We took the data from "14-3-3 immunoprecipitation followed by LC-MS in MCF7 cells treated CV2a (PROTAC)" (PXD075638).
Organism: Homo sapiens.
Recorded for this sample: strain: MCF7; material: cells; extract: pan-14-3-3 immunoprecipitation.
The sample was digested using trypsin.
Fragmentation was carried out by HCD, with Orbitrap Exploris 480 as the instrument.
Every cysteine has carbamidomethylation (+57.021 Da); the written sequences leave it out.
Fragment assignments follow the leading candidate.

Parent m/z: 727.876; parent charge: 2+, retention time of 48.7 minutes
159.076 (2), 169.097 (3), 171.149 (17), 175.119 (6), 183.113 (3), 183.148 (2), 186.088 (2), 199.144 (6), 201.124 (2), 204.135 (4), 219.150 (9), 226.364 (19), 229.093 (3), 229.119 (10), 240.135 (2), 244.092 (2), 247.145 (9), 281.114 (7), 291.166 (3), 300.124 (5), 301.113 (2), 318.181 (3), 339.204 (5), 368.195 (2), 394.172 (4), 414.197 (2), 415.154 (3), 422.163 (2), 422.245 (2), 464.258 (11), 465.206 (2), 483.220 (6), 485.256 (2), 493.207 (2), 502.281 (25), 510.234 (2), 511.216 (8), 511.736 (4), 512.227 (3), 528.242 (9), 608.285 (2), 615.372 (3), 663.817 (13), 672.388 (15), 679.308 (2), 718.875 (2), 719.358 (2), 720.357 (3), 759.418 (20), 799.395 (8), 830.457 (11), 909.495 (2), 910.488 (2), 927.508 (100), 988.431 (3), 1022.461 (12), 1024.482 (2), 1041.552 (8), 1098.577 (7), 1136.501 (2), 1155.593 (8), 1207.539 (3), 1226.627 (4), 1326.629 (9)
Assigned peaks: {"internal AS": 159.08, "internal PA": 169.10, "y1": 175.12, "internal AGG": 186.09, "a2": 201.12, "internal GGN": 229.09, "b2": 229.12, "internal DAG": 244.09, "internal DAGG": 301.11, "b5": 414.20, "y9^2": 464.26, "y4-NH3": 485.26, "y4": 502.28, "b6-H2O": 510.23, "b6-NH3": 511.22, "b6": 528.24, "y6": 672.39, "b8-NH3": 679.31, "parent-H2O^2": 718.88, "parent-NH3^2": 719.36, "y7": 759.42, "y8": 830.46, "y9-H2O": 909.50, "y9-NH3": 910.49, "y9": 927.51, "y10": 1041.55, "y11": 1098.58, "y12": 1155.59, "y13": 1226.63}
Top candidate: LDAGGNPASGLPMVR
Estimated probability: 0.99
Runners-up: none
Modifications: none
Molecular formula: C61H103N19O20S
Theoretical neutral mass: 1453.7347 Da
Backbone bonds with an ion: 10 of 14
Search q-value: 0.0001
Observed mass: 1453.737 Da
Order taken from the database: L1-D2, G10-L11, P12-V14
Further peaks fit a co-eluting peptide: VFANPEDCVAFGK, charge 2, m/z 727.34; its peaks: y2 204.14, b2 247.15, b3 318.18, y9 1022.46, y10 1136.50, y11 1207.54